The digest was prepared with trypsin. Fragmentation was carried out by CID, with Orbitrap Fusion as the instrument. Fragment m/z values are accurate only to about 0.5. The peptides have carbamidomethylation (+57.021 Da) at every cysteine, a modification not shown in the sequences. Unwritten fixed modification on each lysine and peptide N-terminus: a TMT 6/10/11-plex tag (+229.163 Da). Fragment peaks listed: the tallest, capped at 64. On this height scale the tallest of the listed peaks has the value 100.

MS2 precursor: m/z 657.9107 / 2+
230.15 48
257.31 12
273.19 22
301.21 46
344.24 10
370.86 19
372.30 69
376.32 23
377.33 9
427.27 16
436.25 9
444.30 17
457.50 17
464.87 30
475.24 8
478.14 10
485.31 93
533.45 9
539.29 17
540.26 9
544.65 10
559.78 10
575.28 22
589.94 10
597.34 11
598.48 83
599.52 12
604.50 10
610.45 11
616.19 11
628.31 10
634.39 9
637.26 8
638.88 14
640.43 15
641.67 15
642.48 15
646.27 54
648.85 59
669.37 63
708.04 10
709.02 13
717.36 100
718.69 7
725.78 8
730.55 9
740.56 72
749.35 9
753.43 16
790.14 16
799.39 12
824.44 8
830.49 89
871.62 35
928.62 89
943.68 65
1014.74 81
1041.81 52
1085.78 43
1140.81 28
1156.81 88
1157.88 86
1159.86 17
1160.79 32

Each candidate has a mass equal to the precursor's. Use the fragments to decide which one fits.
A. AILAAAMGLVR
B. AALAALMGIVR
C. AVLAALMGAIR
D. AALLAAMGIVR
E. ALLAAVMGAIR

Candidate D: AALLAAMGIVR. Matched b and y fragment ions: 13 for A, 14 for B, 3 for C, 17 for D and 7 for E.

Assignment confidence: 0.99
Peak annotations: y4 = 444.30; y5 = 575.28; y6 = 646.27; y7 = 717.36; y8 = 830.49; y9 = 943.68; y10 = 1014.74; b1 = 301.21; b2 = 372.30; b3 = 485.31; b4 = 598.48; b5 = 669.37; b6 = 740.56; b7 = 871.62; b8 = 928.62; b9 = 1041.81; b10 = 1140.81; y2-NH3 = 257.31; y4-NH3 = 427.27; a1 = 273.19; a2 = 344.24; a3 = 457.50; prec-H2O(2+) = 648.85; b4+i = 599.52